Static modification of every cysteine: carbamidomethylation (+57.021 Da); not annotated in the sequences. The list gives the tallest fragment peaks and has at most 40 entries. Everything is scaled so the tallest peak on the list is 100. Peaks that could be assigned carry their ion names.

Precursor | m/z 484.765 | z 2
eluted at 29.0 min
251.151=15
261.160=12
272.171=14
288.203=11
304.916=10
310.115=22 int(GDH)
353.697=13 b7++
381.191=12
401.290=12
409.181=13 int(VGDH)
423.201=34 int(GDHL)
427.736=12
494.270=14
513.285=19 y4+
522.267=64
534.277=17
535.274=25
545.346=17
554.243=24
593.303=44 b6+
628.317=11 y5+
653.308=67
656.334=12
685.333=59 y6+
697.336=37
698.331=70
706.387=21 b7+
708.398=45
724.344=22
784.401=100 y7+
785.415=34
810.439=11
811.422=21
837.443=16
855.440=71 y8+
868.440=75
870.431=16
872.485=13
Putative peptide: LAVGDHLML
P(correct): 99%
Mods: none
Explained intensity: 37%
Bonds covered: 7 of 8
Source protein: Heat shock protein 70 family protein (MXAN_5323, Q1D1K0)
Protein positions: 243-251
Species: Myxococcus xanthus
Neutral mass: 967.515 Da
Termini: one end was not made by the enzyme
Stretches of unproven order: M8-L9

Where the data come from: Origin (species): Myxococcus xanthus DK 1622. The enzyme used for digestion was trypsin. Recorded with HCD fragmentation (instrument: Orbitrap Exploris 480).